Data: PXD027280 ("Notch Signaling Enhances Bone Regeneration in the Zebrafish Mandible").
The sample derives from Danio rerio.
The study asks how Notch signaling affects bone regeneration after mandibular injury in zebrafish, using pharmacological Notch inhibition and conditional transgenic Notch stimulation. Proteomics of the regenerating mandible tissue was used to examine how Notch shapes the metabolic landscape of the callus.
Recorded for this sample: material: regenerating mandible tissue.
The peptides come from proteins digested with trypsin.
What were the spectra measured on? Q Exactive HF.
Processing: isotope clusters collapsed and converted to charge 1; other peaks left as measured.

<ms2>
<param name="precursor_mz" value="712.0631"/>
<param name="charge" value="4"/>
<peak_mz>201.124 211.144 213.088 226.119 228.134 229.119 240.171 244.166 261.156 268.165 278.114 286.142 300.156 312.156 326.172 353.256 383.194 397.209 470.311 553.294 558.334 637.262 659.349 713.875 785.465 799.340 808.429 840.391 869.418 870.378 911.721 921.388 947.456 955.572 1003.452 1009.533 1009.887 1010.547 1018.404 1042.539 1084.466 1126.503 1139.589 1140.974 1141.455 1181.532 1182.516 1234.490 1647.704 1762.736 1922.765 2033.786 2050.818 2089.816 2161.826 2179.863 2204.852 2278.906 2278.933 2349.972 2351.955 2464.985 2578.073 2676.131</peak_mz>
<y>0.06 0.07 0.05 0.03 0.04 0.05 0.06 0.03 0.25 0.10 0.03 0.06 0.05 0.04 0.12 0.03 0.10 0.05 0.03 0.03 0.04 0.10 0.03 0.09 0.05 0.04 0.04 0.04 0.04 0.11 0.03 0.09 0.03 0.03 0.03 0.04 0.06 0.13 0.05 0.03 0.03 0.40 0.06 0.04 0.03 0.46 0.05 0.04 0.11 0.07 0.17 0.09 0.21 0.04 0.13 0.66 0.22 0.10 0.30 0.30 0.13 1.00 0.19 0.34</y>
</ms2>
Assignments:
261.156,y2 +NK
637.262,y5 +TC(+57.02)D
921.388,y7 +HF
1647.704,y13
1762.736,y14 +D
1922.765,y15 +C(+57.02)
2050.818,y16 +Q
2179.863,y17 +E
2278.933,y18 +V
2349.972,y19 +A
2464.985,y20 +D
2578.073,y21 +I
268.165,b3 +IGP
2033.786,y16-NH3
240.171,a3
201.124,internal-ID-CO
211.144,internal-PI
229.119,internal-ID
286.142,internal-DAV
300.156,internal-IDA
326.172,internal-PID
383.194,internal-GPID
397.209,internal-PIDA
Proposed peptide: IGPIDAVEQC(+57.02)DRPC(+57.02)SPEHFTC(+57.02)DNK - 98%
Molecular formula: C117H181N35O42S3
Share of listed intensity explained: 56%
Bonds covered: 12 of 23
Source protein: Kunitz-type protease inhibitor 1a isoform X1 (spint1a, A0AC58HMM9)